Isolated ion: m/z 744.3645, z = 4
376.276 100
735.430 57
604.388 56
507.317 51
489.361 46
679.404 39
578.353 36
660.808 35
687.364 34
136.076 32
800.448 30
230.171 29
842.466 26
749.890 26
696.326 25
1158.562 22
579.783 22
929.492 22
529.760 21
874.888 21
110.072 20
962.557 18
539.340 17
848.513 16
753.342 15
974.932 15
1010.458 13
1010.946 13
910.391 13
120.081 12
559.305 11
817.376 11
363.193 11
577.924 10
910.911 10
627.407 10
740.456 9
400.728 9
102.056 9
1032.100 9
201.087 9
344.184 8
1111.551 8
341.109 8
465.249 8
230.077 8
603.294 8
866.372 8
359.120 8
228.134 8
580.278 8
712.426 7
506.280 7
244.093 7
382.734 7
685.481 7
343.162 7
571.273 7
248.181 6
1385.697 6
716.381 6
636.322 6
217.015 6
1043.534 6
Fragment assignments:
* 102.06 = imm. E
* 110.07 = imm. H
* 120.08 = imm. F
* 136.08 = imm. Y
* 201.09 = int(AE)
* 230.17 = intact tag
* 244.09 = int(QD)
* 363.19 = b5²⁺
* 376.28 = y1
* 507.32 = y2
* 529.76 = b8²⁺
* 578.35 = y3
* 603.29 = b9²⁺
* 660.81 = b10²⁺
* 679.40 = y4
* 696.33 = b11²⁺
* 753.34 = b12²⁺
* 817.38 = b13²⁺
* 842.47 = y5
* 866.37 = b14-NH3²⁺
* 874.89 = b14²⁺
* 974.93 = b16²⁺
* 1010.46 = b17²⁺
Assignment: [TMT6plex]-GSVHDFADFDANQDAEALYTAMK[TMT6plex] (prob. 99%)
Mods: a TMT 6/10/11-plex tag on the N-terminus and a TMT 6/10/11-plex tag on K23; Chemical formula: C125[13C]8H198N30[15N]2O43S; Calculated monoisotopic mass: 2973.4220 Da; Precursor mass error: +2.3 ppm; Intensity explained: 48%; Bonds covered: 15 of 22; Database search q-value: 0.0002
Apparently also in the isolation window: [TMT6plex]-SNQQLENDLNLMDIK[TMT6plex] (3+, m/z 745.07): y2 489.36, b3 559.31, y3 604.39, b4 687.36, y4 735.43, b5 800.45, y5 848.51, b6 929.49, y6 962.56, b7 1043.53, b8 1158.56, b10 1385.70

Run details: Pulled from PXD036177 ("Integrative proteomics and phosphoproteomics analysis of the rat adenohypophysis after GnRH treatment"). This sample is of Rattus norvegicus origin. The sample: material: adenohypophysis; multiplexed conditions: negative control and GnRH (gonadorelin) treated. Digest: trypsin. The measurements used Q Exactive HF as the mass spectrometer and HCD for fragmentation.